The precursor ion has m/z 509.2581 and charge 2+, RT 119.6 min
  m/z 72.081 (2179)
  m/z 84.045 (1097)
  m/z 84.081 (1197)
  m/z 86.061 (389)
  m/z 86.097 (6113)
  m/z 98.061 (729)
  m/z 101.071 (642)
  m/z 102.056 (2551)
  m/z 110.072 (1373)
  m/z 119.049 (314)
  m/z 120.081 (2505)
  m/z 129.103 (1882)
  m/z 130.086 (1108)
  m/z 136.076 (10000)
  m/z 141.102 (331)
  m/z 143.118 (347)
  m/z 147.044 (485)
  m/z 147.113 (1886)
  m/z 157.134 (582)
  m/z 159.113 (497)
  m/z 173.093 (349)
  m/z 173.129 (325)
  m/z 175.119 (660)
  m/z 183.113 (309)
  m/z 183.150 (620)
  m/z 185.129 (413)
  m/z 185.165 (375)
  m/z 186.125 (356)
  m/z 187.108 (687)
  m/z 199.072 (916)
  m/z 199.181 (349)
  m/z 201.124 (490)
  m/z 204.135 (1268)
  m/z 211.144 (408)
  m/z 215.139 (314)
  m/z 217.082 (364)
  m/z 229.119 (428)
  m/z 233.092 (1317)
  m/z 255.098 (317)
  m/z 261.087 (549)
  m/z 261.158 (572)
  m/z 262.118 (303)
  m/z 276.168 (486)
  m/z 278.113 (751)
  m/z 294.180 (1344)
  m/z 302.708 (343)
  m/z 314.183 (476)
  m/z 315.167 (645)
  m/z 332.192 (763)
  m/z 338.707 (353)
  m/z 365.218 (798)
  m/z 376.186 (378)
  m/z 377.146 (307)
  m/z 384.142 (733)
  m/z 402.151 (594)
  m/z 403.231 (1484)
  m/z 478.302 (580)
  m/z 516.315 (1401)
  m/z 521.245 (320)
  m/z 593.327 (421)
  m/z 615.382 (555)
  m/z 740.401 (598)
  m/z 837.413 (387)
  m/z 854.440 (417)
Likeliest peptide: YNFDLAFK
Confidence in the match: confident, 99%
Mods: none; Precursor error: +4.8 ppm; Share of listed intensity explained: 55%; Bond coverage: 7 of 7; Protein: Calponin-homology (CH) domain-containing protein (CELE_T15B12.1, G4SJU0); Species: Caenorhabditis elegans; Precursor neutral mass: 1016.502 Da; Order taken from the database: none
Labelled peaks:
147.11 y1
294.18 y2
365.22 y3
478.30 y4
593.33 y5
740.40 y6
854.44 y7
278.11 b2
129.10 y1-18
130.09 y1-17
276.17 y2-18
837.41 y7-17
261.09 b2-17
157.13 internal LA-28
185.13 internal LA
201.12 internal DL-28
229.12 internal DL
262.12 internal NF
376.19 internal FDL
377.15 internal NFD
84.08 Imm-K-17
86.10 Imm-L/I
120.08 Imm-F
136.08 Imm-Y

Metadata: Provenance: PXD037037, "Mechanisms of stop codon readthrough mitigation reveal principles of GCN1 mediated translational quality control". Species listed for the study: Caenorhabditis elegans and Homo sapiens. The peptides come from proteins digested with trypsin. Mass spectrometer Q Exactive HF, fragmentation HCD.